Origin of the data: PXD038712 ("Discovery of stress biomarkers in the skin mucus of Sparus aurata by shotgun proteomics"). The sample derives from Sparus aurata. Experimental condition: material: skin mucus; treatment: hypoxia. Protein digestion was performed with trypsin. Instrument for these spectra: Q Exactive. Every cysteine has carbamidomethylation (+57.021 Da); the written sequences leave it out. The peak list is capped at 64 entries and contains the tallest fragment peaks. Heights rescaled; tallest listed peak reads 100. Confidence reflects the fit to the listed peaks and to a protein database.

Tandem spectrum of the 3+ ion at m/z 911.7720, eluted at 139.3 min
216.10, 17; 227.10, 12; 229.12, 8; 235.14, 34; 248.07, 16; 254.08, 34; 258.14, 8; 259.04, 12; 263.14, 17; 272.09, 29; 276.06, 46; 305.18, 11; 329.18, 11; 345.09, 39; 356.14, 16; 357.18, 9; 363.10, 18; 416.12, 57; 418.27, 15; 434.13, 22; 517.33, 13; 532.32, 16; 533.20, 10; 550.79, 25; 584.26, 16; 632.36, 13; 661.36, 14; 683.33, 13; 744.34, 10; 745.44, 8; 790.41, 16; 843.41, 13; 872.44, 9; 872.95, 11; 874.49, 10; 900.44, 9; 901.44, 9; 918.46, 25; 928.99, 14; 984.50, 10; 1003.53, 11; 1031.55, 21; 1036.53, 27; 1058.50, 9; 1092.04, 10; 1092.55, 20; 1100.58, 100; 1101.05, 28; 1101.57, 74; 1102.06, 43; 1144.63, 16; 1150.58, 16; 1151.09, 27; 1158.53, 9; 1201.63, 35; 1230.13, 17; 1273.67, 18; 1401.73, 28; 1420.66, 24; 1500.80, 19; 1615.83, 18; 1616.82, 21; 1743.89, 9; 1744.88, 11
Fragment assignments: 532.32 y4, 661.36 y5, 790.41 y6, 918.46 y7, 1031.55 y8, 1144.63 y9, 1273.67 y10, 1401.73 y11, 1500.80 y12, 1615.83 y13, 1743.89 y14, 872.44 y14^2, 928.99 y15^2, 1036.53 y17^2, 1101.05 y18^2, 1150.58 y19^2, 276.06 b2, 363.10 b3, 434.13 b4, 533.20 b5, 258.14 y2-17, 900.44 y7-18, 901.44 y7-17, 984.50 y16-17^2, 1092.04 y18-18^2, 1092.55 y18-17^2, 345.09 b3-18, 416.12 b4-18, 248.07 a2, 216.10 SQ internal, 229.12 VE internal, 329.18 SQL internal, 357.18 LQD internal, 872.95 y14^2 13C, 1151.09 y19^2 13C, 1616.82 y13 13C, 1744.88 y14 13C
Interpretation: DCSAVESQLQDVQELLQEETRQK
Certainty: 0.99
Close rivals: -
Chemical formula: C111H185N33O45S
Calculated monoisotopic mass: 2732.2923 Da
Intensity explained: 52%
Cleavages seen: 17 of 22
From protein: Myosin-9 (MYH9, A0A671YF00)
Protein's organism: Sparus aurata
Measured neutral mass: 2732.294 Da
Residues whose order the peaks leave open: D1-C2, S7-Q8, T20-K23